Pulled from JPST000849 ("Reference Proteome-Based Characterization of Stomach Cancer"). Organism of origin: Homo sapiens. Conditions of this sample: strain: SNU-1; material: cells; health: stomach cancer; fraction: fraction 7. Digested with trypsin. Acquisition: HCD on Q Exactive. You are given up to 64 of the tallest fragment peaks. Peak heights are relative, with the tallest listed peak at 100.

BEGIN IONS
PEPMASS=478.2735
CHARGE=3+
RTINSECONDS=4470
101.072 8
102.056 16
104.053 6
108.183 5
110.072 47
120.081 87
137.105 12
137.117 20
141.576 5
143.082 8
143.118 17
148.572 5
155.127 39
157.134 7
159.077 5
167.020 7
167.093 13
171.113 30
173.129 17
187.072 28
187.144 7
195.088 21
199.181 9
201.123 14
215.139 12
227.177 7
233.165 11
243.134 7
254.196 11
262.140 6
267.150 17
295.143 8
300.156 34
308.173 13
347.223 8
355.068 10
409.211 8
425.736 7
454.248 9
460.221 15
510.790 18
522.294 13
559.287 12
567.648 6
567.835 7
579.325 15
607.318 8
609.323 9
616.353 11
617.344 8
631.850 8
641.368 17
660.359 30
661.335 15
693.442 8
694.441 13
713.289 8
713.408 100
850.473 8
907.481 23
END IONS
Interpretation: LGELLGHPSFQVK(+8.01) - high, 99%
Mods: a heavy SILAC label on K13
Elemental formula: C60[13C]6H105N15[15N]2O18
Matched intensity: 70%
Cleavages seen: 10 of 12
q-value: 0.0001
Protein match: Nucleolar complex protein 4 homolog (NOC4L, Q9BVI4)
Organism: Homo sapiens
Neutral mass: 1431.799 Da
Order not shown by the fragments: S9-Q11
Interpreted peaks:
713.408,y6
120.081,imm(F)
110.072,imm(H)
155.127,y1
300.156,b3
660.359,y12^2
171.113,b2
187.072,internal-GE
907.481,y8
195.088,internal-GH
137.117,y1-H2O
510.790,y9^2
143.118,a2
102.056,imm(E)
460.221,internal-PSFQ
167.093,internal-GH-CO
308.173,internal-LGH
559.287,internal-PSFQV
215.139,internal-EL-CO
616.353,y5
254.196,y2
199.181,internal-LL-CO
454.248,y8^2
101.072,imm(Q)
631.850,y11^2
850.473,y7
243.134,internal-EL
425.736,y7^2
227.177,internal-LL
159.077,internal-GE-CO